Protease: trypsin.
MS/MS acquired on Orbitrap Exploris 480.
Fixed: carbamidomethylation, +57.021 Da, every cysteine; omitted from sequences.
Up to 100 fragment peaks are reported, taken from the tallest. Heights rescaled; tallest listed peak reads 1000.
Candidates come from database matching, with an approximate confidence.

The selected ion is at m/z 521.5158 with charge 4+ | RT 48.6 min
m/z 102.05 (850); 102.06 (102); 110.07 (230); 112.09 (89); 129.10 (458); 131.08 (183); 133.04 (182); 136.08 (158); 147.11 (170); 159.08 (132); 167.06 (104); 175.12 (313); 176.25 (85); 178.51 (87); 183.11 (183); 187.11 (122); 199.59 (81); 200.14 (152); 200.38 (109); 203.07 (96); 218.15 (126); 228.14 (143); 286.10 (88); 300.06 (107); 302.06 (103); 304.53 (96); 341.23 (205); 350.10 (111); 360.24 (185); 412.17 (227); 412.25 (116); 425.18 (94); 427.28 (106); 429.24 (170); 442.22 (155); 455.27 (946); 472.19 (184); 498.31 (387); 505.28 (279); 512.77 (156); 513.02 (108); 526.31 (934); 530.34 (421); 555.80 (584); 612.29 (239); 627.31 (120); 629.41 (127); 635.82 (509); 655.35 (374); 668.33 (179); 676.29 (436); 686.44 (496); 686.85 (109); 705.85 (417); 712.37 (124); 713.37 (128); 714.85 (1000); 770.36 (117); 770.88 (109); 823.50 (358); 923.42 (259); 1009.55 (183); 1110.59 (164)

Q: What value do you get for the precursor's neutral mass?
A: In daltons, 2082.034, from (m/z − 1.00728) × 4.

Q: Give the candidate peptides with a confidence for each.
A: RALNAEGTCTGEHGVGIGKR (confident)

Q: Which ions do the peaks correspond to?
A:
y(14)++	714.85
b(4)+	455.27
b(5)+	526.31
imm. E	102.05
y(11)++	555.80
y(12)++	635.82
y(7)+	686.44
y(5)+	530.34
y(14)-H2O++	705.85
a(5)+	498.31
b(6)+	655.35
y(8)+	823.50
y(1)+	175.12
y(10)++	505.28
imm. H	110.07
b(3)+	341.23
y(3)+	360.24
internal GT-CO	131.08
y(10)+	1009.55
imm. C(cam)	133.04
y(11)+	1110.59
b(4)++	228.14
internal GT	159.08
y(6)+	629.41
b(7)+	712.37
y(12)-NH3++	627.31
y(15)-H2O++	770.36
y(8)++	412.25
internal TGEH	425.18
imm. R-NH3	112.09

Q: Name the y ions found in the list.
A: y1, y3, y5, y6, y7, y8, y10, y11, y12 and y14.

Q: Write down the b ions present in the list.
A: b3, b4, b5, b6 and b7.

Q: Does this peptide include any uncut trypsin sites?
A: The missed-cleavage count is 2, with no cut after R1 and K19.

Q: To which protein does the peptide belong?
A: D-lactate dehydrogenase [cytochrome] 1, mitochondrial (DLD1, P32891), residues 522 to 541.